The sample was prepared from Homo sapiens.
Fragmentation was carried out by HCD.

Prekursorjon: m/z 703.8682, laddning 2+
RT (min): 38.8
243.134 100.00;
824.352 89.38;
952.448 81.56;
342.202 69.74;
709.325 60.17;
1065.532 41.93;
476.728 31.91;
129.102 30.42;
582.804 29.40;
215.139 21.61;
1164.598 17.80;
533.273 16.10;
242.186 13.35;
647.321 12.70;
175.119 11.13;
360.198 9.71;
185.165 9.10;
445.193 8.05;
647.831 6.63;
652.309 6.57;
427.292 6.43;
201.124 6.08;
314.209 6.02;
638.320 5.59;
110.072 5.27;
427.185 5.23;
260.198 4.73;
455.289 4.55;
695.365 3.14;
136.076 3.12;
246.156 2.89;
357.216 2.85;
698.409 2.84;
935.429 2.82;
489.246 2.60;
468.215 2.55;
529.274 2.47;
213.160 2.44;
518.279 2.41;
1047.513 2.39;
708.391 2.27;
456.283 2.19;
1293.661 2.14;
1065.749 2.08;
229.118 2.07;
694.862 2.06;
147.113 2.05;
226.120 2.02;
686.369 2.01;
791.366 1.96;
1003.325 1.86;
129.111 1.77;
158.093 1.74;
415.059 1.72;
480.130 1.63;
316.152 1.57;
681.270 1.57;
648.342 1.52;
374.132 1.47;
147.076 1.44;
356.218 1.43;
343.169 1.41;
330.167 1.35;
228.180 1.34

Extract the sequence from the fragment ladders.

The precursor is at m/z 703.8682, its charge is 2+, and its neutral mass is 1405.722 Da.

y series, read from the C-terminus, beginning at water plus a proton (19.018):
y1 175.119: +156.101 = R
y2 246.156: +71.037 = A
y3 360.198: +114.042 = N
y4 489.246: +129.048 = E
y5 652.309: +163.063 = Y
y6 709.325: +57.016 = G
y7 824.352: +115.027 = D
y8 952.448: +128.096 = K
y9 1065.532: +113.084 = L/I
y10 1164.598: +99.066 = V
Step from the final y ion to the whole peptide (MH+): 242.13 = a gap that may be E + L/I, or K + N (this step gives no order)

b series, N-terminal residue first, counted from a proton (1.007):
b2 243.134: +242.127 = a gap that may be E + L/I, or K + N (this step gives no order)
b3 342.202: +99.068 = V
b4 455.289: +113.087 = L/I
b6 698.409: +243.120 = a gap that may be D + K, or G + W, or R + S (this step gives no order)

From these steps alone: (242.127 Da)VLKDGYENAR. I and L are not distinguished.

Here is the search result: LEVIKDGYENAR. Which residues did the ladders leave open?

242.127: LE, 242.127 by calculation
The peptide's calculated mass is 1405.720 Da.

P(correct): 0.99
Ions assigned:
136.076 imm Y
158.093 y1-NH3
175.119 y1
185.165 internal-VI-CO
201.124 internal-EV-CO
213.160 internal-VI
215.139 a2
229.118 internal-EV
242.186 internal-IK
243.134 b2
246.156 y2
314.209 a3
342.202 b3
343.169 y3-NH3
357.216 internal-IKD
360.198 y3
427.292 a4
455.289 b4
456.283 internal-VIKD
468.215 y8-NH3^2+
476.728 y8^2+
489.246 y4
533.273 y9^2+
582.804 y10^2+
638.320 y11-H2O^2+
647.321 y11^2+
652.309 y5
694.862 prec-H2O^2+
695.365 prec-H2O^2+ M+1
698.409 b6
709.325 y6
824.352 y7
935.429 y8-NH3
952.448 y8
1047.513 y9-H2O
1065.532 y9
1164.598 y10